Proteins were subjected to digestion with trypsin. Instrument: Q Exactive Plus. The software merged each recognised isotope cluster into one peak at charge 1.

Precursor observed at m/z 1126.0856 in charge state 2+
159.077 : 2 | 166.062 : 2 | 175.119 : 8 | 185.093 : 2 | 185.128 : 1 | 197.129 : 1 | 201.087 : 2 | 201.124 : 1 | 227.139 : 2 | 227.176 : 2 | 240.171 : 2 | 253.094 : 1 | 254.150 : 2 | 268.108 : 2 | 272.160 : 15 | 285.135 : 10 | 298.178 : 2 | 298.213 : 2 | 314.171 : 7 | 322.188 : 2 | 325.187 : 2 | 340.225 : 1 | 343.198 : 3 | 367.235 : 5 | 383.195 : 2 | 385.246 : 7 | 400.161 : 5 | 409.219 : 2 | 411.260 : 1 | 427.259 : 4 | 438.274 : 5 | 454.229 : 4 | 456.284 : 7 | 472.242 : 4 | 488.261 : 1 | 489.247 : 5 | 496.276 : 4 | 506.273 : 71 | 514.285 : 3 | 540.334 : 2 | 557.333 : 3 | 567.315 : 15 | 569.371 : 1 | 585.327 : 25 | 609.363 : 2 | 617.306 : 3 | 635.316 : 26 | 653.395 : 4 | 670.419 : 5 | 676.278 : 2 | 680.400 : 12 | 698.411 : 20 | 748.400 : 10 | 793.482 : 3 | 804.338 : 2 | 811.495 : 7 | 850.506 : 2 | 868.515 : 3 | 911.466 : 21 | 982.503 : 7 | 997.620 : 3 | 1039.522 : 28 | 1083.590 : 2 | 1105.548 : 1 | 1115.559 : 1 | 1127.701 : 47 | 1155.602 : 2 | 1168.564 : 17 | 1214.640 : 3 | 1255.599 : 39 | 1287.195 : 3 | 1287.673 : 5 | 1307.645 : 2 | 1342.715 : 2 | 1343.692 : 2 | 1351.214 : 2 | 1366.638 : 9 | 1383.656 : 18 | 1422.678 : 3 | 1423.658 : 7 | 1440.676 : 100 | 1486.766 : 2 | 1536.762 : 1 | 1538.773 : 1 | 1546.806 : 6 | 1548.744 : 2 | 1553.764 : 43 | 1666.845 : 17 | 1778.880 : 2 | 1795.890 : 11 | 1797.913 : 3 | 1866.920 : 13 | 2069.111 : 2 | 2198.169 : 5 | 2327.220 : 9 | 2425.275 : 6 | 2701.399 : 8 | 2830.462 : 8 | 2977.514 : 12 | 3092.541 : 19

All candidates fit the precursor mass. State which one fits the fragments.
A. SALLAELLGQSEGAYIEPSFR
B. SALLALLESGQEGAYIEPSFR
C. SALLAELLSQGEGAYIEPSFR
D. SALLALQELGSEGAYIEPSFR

A
The number of matched b and y ions is 25 for A, 20 for B, 23 for C and 19 for D.

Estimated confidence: very strong, 99%
Matched peaks: [(159.077, "b2"), (175.119, "y1"), (185.093, "internal-PS"), (185.128, "internal-AL"), (201.087, "internal-AE"), (227.176, "internal-LL"), (254.150, "b3-H2O"), (272.160, "b3"), (298.213, "internal-ALL"), (314.171, "internal-LAE"), (322.188, "y2"), (367.235, "b4-H2O"), (385.246, "b4"), (409.219, "y3"), (427.259, "internal-LLAE"), (438.274, "b5-H2O"), (456.284, "b5"), (488.261, "y4-H2O"), (489.247, "y4-NH3"), (506.273, "y4"), (557.333, "a6"), (567.315, "b6-H2O"), (585.327, "b6"), (617.306, "y5-H2O"), (635.316, "y5"), (670.419, "a7"), (680.400, "b7-H2O"), (698.411, "b7"), (748.400, "y6"), (793.482, "b8-H2O"), (811.495, "b8"), (850.506, "b9-H2O"), (868.515, "b9"), (911.466, "y7"), (982.503, "y8"), (1039.522, "y9"), (1168.564, "y10"), (1255.599, "y11"), (1366.638, "y12-NH3"), (1383.656, "y12"), (1422.678, "y13-H2O"), (1423.658, "y13-NH3"), (1440.676, "y13"), (1553.764, "y14"), (1666.845, "y15"), (1795.890, "y16"), (1866.920, "y17")]